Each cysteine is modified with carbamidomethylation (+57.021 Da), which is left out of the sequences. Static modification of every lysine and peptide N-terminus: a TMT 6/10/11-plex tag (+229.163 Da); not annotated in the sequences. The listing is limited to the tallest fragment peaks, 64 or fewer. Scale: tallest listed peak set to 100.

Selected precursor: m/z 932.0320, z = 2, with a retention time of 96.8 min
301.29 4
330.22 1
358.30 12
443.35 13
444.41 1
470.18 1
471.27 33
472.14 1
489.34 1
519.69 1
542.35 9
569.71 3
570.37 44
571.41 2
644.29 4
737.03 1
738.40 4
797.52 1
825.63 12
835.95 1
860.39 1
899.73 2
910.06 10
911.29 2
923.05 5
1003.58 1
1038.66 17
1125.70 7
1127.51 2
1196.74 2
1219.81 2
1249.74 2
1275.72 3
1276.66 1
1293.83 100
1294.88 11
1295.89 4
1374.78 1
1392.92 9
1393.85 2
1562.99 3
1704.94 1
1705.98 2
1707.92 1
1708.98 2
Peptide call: AGLVPASPPAEVTATPR, 0.99
Molecular formula: C80[13C]4H140N21[15N]O25; Theoretical neutral mass: 1862.0465 Da; Error: +1.6 ppm; Explained intensity: 86%; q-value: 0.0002; Protein match: Ribosome biogenesis protein NSA1 (PAPYR_8257, A0ABQ8UCK6); Position in protein: 758-774; Species: Paratrimastix pyriformis; Observed mass: 1862.049 Da; Residues whose order the peaks leave open: P5-A6, P8-E11, V12-R17
Explained peaks:
| m/z | ion |
|---|---|
| 644.29 | y6 |
| 1038.66 | y10 |
| 1125.70 | y11 |
| 1293.83 | y13 |
| 1392.92 | y14 |
| 1562.99 | y16 |
| 301.29 | b1 |
| 358.30 | b2 |
| 570.37 | b4 |
| 738.40 | b6 |
| 825.63 | b7 |
| 1219.81 | b11 |
| 1275.72 | y13-H2O |
| 443.35 | a3 |
| 542.35 | a4 |
| 471.27 | b3 or y9 2+ |
| 923.05 | p-H2O 2+ |
| 571.41 | b4 M+1 |
| 1294.88 | y13 M+1 |
| 1393.85 | y14 M+1 |

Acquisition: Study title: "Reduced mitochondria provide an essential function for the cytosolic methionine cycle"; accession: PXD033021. The sample was sourced from Paratrimastix pyriformis. Sample conditions: material: cells; tmt channels: differential centrifugation subcellular fractions (LOPIT). Enzyme used for proteolysis: trypsin. For these measurements the instrument was Orbitrap Fusion and fragmentation was done by CID. MS2 resolution: low (0.5 m/z tolerance).